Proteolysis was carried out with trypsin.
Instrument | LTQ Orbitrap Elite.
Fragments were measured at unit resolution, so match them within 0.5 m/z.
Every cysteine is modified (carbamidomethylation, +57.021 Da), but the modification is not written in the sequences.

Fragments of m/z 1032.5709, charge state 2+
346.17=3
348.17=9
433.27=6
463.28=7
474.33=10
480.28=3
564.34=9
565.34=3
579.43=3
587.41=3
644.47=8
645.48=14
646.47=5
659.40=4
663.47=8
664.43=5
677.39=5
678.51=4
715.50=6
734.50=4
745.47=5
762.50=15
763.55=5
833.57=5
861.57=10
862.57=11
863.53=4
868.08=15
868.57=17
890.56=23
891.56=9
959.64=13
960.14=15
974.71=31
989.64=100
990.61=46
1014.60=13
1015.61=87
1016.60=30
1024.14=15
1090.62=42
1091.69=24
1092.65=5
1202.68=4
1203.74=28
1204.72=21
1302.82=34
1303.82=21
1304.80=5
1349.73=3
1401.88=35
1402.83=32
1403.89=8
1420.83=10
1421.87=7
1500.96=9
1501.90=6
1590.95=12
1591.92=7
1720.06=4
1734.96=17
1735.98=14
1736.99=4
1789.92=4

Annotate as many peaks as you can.
- 346.17: y3 +AQK
- 474.33: y5 +GA
- 587.41: y6 +L
- 644.47: y7 +G
- 715.50: y8 +A
- 862.57: y9 +F
- 1090.62: y12 +GGN
- 1203.74: y13 +L
- 1302.82: y14 +V
- 1401.88: y15 +V
- 1500.96: y16 +V
- 1734.96: y18 +PH
- 868.08: y18^2
- 564.34: b5
- 663.47: b6 +V
- 762.50: b7 +V
- 861.57: b8 +V
- 974.71: b9 +L
- 1202.68: b12 +GGN
- 1349.73: b13 +F
- 1420.83: b14 +A
- 1590.95: b16 +GL
- 1789.92: b19 +GAA
- 645.48: b6-H2O
- 745.47: b7-NH3
- 1014.60: b10-NH3
- 734.50: a7
- 833.57: a8
- 959.64: b20^2 or y10-NH3
- 565.34: b5+i
- 664.43: b6+i
- 763.55: b7+i
- 863.53: y9+i
- 1091.69: y12+i
- 1204.72: y13+i
- 1303.82: y14+i
- 1402.83: y15+i
- 1421.87: b14+i
- 1501.90: y16+i
- 1591.92: b16+i
- 1735.98: y18+i

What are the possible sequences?
SNKPHVVVLGGNFAGLGAAQK
Est. probability: 0.99
Other candidates: none found

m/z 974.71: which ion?
m/z 974.71 represents b9, namely the first 9 residues (SNKPHVVVL), charge 1+.

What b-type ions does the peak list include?
b5, b6, b7, b8, b9, b12, b13, b14, b16 and b19.